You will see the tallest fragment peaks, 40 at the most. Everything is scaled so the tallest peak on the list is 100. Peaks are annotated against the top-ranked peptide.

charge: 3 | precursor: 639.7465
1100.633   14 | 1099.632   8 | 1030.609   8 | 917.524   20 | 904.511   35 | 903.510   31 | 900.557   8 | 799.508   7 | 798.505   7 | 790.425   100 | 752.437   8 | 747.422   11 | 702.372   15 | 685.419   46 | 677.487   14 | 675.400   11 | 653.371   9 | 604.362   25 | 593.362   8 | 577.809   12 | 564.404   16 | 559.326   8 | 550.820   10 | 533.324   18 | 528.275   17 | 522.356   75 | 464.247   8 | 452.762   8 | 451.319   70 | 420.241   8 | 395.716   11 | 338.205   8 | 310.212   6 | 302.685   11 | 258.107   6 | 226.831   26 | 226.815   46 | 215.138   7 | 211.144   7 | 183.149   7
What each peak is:
451.319 y1 +K[+304.2071]
564.404 y2 +I
677.487 y3 +I
747.422 b4
917.524 b6 +IG
1030.609 b7 +L
Proposed sequence: [+304.2071]-IAEQ[+0.9840]IGLPIIIK[+304.2071] (prob. 95%)
Modified residues: a TMTpro tag on the N-terminus, deamidation on Q4 and a TMTpro tag on K12 | Formula: C78[13C]14H159N15[15N]4O23 | Theoretical neutral mass: 1916.2207 Da | Cleavages seen: 6 of 11 | Source protein: Pyruvate carboxylase (Bd3861, Q6MGR3) | Residues: 149-160 | Precursor neutral mass: 1916.218 Da | Residues whose order the peaks leave open: I1-Q4, I5-G6, P8-I9

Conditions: Cleaved with trypsin. The mass spectrometer used for acquisition was Orbitrap Fusion Lumos.